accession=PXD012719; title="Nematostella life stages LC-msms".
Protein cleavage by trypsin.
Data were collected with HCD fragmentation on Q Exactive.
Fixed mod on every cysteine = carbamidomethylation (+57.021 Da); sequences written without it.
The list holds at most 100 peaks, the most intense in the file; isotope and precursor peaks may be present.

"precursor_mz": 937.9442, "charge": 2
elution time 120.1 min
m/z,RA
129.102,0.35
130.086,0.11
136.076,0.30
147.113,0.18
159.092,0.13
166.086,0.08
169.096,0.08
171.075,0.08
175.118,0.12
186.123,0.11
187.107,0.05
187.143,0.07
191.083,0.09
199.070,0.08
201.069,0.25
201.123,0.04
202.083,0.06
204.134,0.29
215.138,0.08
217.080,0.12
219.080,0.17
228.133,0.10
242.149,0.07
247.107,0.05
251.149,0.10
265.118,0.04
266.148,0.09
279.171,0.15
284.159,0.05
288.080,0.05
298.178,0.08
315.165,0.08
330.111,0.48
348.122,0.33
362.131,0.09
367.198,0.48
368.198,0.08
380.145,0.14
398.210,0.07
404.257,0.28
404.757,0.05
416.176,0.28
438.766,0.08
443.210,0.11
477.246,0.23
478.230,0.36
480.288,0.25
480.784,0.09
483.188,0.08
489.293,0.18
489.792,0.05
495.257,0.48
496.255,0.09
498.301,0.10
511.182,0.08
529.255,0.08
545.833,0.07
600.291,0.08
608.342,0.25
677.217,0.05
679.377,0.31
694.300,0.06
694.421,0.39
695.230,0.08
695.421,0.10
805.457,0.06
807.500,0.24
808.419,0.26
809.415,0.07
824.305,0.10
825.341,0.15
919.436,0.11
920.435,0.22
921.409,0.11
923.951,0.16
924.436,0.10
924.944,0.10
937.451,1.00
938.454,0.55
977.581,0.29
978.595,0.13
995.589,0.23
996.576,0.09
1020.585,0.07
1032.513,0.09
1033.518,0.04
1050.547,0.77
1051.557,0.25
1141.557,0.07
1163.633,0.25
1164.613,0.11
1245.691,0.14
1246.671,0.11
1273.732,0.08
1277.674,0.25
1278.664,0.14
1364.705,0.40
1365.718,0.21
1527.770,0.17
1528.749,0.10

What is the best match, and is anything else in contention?
1. MSEYSNLLEEAIQYGK (prob. 0.99)

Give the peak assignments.
147.113 (y1), 204.134 (y2), 367.198 (y3), 495.257 (y4), 608.342 (y5), 679.377 (y6), 808.419 (y7), 1050.547 (y9), 1163.633 (y10), 1277.674 (y11), 1364.705 (y12), 1527.770 (y13), 219.080 (b2), 348.122 (b3), 511.182 (b4), 825.341 (b7), 129.102 (y1-H2O), 130.086 (y1-NH3), 186.123 (y2-H2O), 187.107 (y2-NH3), 477.246 (y4-H2O), 478.230 (y4-NH3), 201.069 (b2-H2O), 330.111 (b3-H2O), 695.230 (b6-NH3), 921.409 (b8-NH3), 191.083 (a2), 483.188 (a4), 199.070 (int. SE-H2O), 202.083 (int. SN), 217.080 (int. SE), 228.133 (int. NL), 242.149 (int. IQ), 315.165 (int. SNL), 380.145 (int. SEY), 136.076 (imm Y), 368.198 (y3 isotope), 496.255 (y4 isotope), 809.415 (y7 isotope), 1051.557 (y9 isotope), 1365.718 (y12 isotope)

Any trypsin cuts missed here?
Zero.

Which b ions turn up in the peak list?
b2, b3, b4 and b7.